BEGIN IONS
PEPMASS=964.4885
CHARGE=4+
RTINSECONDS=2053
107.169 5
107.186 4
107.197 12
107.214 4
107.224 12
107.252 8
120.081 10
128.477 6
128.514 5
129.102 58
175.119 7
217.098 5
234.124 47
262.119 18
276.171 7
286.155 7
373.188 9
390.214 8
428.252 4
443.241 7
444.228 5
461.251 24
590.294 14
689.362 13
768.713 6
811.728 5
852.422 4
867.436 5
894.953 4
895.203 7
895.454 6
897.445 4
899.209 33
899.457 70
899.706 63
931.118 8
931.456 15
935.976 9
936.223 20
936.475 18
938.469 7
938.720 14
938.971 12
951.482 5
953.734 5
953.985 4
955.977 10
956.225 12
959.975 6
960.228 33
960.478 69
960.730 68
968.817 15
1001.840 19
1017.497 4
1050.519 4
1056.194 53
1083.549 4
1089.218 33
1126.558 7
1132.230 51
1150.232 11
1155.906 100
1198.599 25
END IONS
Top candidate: NFKAEVYVLTKEEGGRHTPFFNNYRPQFYFR
Estimated confidence: very likely, 90%
PTMs: none
Chemical formula: C181H256N48O47
Theoretical neutral mass: 3853.9117 Da
Matched intensity: 79%
Protein match: Elongation factor Tu (tuf, B2UQY9)
Protein positions: 304-334
Protein's organism: Akkermansia muciniphila
Peak assignments:
y1	175.119
y15++	1017.497
y18+++	768.713
y19+++	811.728
y21+++	897.445
y22+++	931.118
y23+++	968.817
y24+++	1001.840
y25+++	1056.194
y26+++	1089.218
y27+++	1132.230
y28+++	1155.906
y29+++	1198.599
y29++++	899.209
y30++++	935.976
b2	262.119
b3	390.214
b4	461.251
b5	590.294
b6	689.362
b7	852.422
b3-NH3	373.188
b4-H2O	443.241
b4-NH3	444.228
a2	234.124
precursor-H2O++++	959.975
precursor-NH3++++	960.228
int(FK)	276.171
int(KAEV)	428.252
imm(F)	120.081
y29++++ M+1	899.457
y29++++ M+2	899.706
y22+++ M+1	931.456
y30++++ M+1	936.223
y30++++ M+2	936.475
precursor-NH3++++ M+1	960.478
precursor-NH3++++ M+2	960.730

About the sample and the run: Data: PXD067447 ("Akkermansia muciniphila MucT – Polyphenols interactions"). The sample analysed here came from Akkermansia muciniphila ATCC BAA-835. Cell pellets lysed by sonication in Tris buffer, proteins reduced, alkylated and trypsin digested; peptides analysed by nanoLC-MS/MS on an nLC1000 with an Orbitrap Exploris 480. Recorded for this sample: strain: MucT (ATCC BAA-835); material: cells; medium: basal medium; treatment: vehicle control; time: 12 h. Digest: trypsin. The fragmentation method was HCD, and the measurements were made on Orbitrap Exploris 480.